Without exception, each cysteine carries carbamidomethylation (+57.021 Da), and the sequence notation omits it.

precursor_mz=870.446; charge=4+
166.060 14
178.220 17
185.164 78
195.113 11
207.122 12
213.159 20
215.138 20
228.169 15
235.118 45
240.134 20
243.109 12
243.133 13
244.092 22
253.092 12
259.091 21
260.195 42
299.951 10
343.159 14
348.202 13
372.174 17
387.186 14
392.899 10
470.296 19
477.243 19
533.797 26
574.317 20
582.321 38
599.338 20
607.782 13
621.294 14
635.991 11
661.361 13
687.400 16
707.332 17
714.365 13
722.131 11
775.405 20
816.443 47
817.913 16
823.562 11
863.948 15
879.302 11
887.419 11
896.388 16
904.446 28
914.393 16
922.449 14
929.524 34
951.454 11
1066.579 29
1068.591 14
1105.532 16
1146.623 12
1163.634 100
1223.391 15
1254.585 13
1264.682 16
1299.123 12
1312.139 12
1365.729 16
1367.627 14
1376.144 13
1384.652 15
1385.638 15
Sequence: IVKEEIVDQFDHATVFNQTTPHIELANELK
Assignment confidence: 90%
Modifications: none; Elemental formula: C156H244N40O50; Explained intensity: 62%; Backbone bonds with an ion: 12 of 29; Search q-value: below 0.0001; Observed mass: 3477.755 Da; Order not fixed by the main ion series: I1-V2, K3-E4, I6-Q18, A26-E28, L29-K30
Interpreted peaks: a2 185.164, int PH-CO 207.122, b2 213.159, int EI-CO 215.138, int VK 228.169, int PH 235.118, int NQ 243.109, int EI 243.133, int DQ 244.092, int DH 253.092, int EE 259.091, y2 260.195, int VDQ 343.159, b6-NH3 2+ 348.202, int EEI 372.174, int KEE 387.186, b4 470.296, int PHIE 477.243, y9 2+ 533.797, y5 574.317, y10 2+ 582.321, b5 599.338, int PHIELA 661.361, y6 687.400, y7 816.443, y8 929.524, y9 1066.579, y10 1163.634, y11 1264.682, y12 1365.729

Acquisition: Organism of origin: Flavobacterium johnsoniae UW101. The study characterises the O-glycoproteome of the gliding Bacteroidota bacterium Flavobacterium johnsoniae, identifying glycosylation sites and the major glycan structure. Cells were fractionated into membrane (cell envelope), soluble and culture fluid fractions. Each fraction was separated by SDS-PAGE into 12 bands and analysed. Conditions of this sample: strain: UW101; material: soluble fraction; extract: SDS-PAGE gel bands, trypsin digest. The proteins underwent trypsin digestion. The instrument was Orbitrap Fusion Lumos.